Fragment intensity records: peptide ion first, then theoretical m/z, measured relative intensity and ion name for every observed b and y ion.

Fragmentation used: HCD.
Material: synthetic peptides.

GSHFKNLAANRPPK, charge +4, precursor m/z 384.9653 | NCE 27
866.521;3 y8+ | 753.437;29 y7+ | 682.399;43 y6+ | 671.326;5 b6+ | 647.344;2 b12++ |
628.367;2 y11++ | 611.362;35 y5+ | 598.818;8 b11++ | 557.283;13 b5+ | 554.833;4 y10++ |
520.767;3 b10++ | 497.319;7 y4+ | 493.944;2 y13+++ | 490.785;15 y9++ | 464.933;16 y12+++ |
464.249;4 b13+++ | 463.746;1 b9++ | 433.764;36 y8++ | 431.899;12 b12+++ | 429.188;15 b4+ |
428.227;6 b8++ | 419.247;14 y11+++ | 399.548;19 b11+++ | 392.709;14 b7++ | 377.222;100 y7++ |
341.703;50 y6++ | 341.218;19 y3+ | 336.167;10 b6++ | 306.185;6 y5++ | 289.512;3 y8+++ |
282.120;26 b3+ | 279.145;6 b5++ | 244.166;10 y2+ | 228.138;7 y6+++ | 171.113;2 y3++ |
147.113;9 y1+ | 145.061;7 b2+

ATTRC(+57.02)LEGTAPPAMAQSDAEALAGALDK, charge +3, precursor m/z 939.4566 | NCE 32
1457.688;7 b14+ | 1359.675;14 y14+ | 1326.647;8 b13+ | 1288.638;11 y13+ | 1160.579;22 y12+ |
1073.547;10 y11+ | 1061.504;100 b10+ | 990.467;27 b9+ | 958.520;12 y10+ | 887.483;12 y9+ |
878.433;52 y18++ | 832.398;14 b7+ | 829.906;5 y17++ | 758.441;12 y8+ | 703.356;7 b6+ |
687.404;13 y7+ | 663.827;7 b13++ | 628.309;9 b12++ | 574.320;27 y6+ | 503.282;31 y5+ |
495.737;4 b9++ | 446.261;7 y4+ | 375.224;15 y3+ | 262.140;19 y2+ | 173.092;4 b2+ |
147.113;14 y1+

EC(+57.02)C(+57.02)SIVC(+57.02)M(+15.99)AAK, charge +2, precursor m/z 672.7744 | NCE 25
1127.399;1 b9+ | 1055.468;48 y9+ | 895.438;50 y8+ | 808.406;30 y7+ | 695.321;100 y6+ |
650.227;3 b5+ | 608.253;10 y10++ | 596.253;67 y5+ | 537.143;3 b4+ | 528.238;19 y9++ |
450.111;4 b3+ | 436.222;9 y4+ | 290.081;24 b2+ | 289.187;7 y3+ | 218.150;8 y2+ |
147.113;11 y1+

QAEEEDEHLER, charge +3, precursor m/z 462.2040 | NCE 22
927.417;2 y7+ | 831.300;1 b7+ | 798.374;3 y6+ | 702.258;3 b6+ | 683.347;2 y5+ |
628.773;24 y10++ | 605.747;1 b10++ | 593.255;65 y9++ | 587.231;1 b5+ | 554.305;5 y4+ |
528.733;100 y8++ | 484.683;1 b8++ | 464.212;100 y7++ | 417.246;11 y3+ | 399.691;56 y6++ |
342.177;38 y5++ | 329.146;2 b3+ | 304.162;5 y2+ | 277.656;11 y4++ | 200.103;9 b2+ |
175.119;4 y1+

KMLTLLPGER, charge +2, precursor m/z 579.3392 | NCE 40
1029.576;56 y9+ | 898.536;100 y8+ | 854.517;5 b8+ | 785.452;82 y7+ | 700.443;2 b6+ |
684.404;43 y6+ | 587.359;4 b5+ | 571.320;41 y5+ | 474.274;4 b4+ | 458.236;89 y4+ |
373.227;12 b3+ | 361.183;5 y3+ | 304.162;2 y2+ | 260.143;12 b2+ | 175.119;48 y1+

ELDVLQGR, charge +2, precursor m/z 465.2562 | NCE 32
800.462;3 y7+ | 698.372;1 b6+ | 687.378;71 y6+ | 572.352;30 y5+ | 473.283;100 y4+ |
457.229;1 b4+ | 400.735;1 y7++ | 360.199;46 y3+ | 358.161;6 b3+ | 286.679;1 y5++ |
243.134;5 b2+ | 237.145;2 y4++ | 232.140;25 y2+ | 175.119;6 y1+

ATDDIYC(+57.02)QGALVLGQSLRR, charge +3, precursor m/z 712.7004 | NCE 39
982.505;17 y17++ | 928.569;4 y8+ | 924.991;14 y16++ | 867.478;24 y15++ | 829.500;6 y7+ |
810.936;100 y14++ | 729.404;56 y13++ | 716.416;6 y6+ | 649.389;24 y12++ | 585.359;22 y11++ |
556.849;3 y10++ | 516.230;3 b5+ | 464.788;3 y8++ | 415.254;5 y7++ | 403.146;36 b4+ |
288.119;10 b3+ | 175.119;49 y1+ | 173.092;33 b2+

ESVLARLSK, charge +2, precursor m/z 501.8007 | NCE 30
873.552;10 y8+ | 856.489;16 b8+ | 786.520;32 y7+ | 769.457;5 b7+ | 687.451;100 y6+ |
656.373;5 b6+ | 574.367;80 y5+ | 503.330;17 y4+ | 437.279;25 y8++ | 429.234;1 b4+ |
393.763;27 y7++ | 347.229;6 y3+ | 344.229;18 y6++ | 316.150;14 b3+ | 287.687;1 y5++ |
234.145;14 y2+ | 217.082;21 b2+ | 147.113;16 y1+

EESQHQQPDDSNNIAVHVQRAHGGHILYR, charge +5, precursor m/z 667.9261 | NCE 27
971.038;4 y17++ | 914.016;7 y16++ | 867.359;10 b7+ | 857.474;47 y15++ | 823.755;100 y22+++ |
821.956;19 y14++ | 815.452;3 y7+ | 791.404;31 y21+++ | 772.421;37 y13++ | 753.061;45 y20+++ |
739.301;12 b6+ | 714.719;28 y19+++ | 703.892;23 y12++ | 685.708;24 y18+++ | 647.694;30 y17+++ |
609.680;30 y16+++ | 590.328;4 y10++ | 571.985;76 y15+++ | 564.350;2 y4+ | 548.306;15 y14+++ |
515.283;30 y13+++ | 512.278;2 y9++ | 482.710;20 b8++ | 469.597;2 y12+++ | 451.266;6 y3+ |
434.183;5 b7++ | 408.230;4 y7++ | 351.208;2 y5++ | 338.182;2 y2+ | 259.092;12 b2+ |
175.119;9 y1+

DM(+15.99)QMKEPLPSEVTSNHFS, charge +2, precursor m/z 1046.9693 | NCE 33
1314.632;50 y12+ | 1104.496;72 y10+ | 989.456;35 y17++ | 989.443;35 b8+ | 920.914;10 b16++ |
852.384;20 b15++ | 791.368;15 y7+ | 779.306;54 b6+ | 692.300;30 y6+ | 591.252;11 y5+ |
522.169;33 b4+ | 504.225;15 y9++ | 504.220;15 y4+ | 391.128;100 b3+ | 390.177;33 y3+ |
263.070;42 b2+

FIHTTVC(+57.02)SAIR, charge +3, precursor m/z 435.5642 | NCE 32
907.467;2 y8+ | 806.419;1 y7+ | 705.371;4 y6+ | 699.382;4 b6+ | 606.303;84 y5+ |
600.314;13 b5+ | 522.766;1 y9++ | 509.245;1 b9++ | 499.266;9 b4+ | 446.272;100 y4+ |
398.219;25 b3+ | 359.240;30 y3+ | 303.655;8 y5++ | 300.661;2 b5++ | 288.203;22 y2+ |
261.160;1 b2+ | 250.137;1 b4++ | 223.640;1 y4++ | 180.124;1 y3++ | 175.119;28 y1+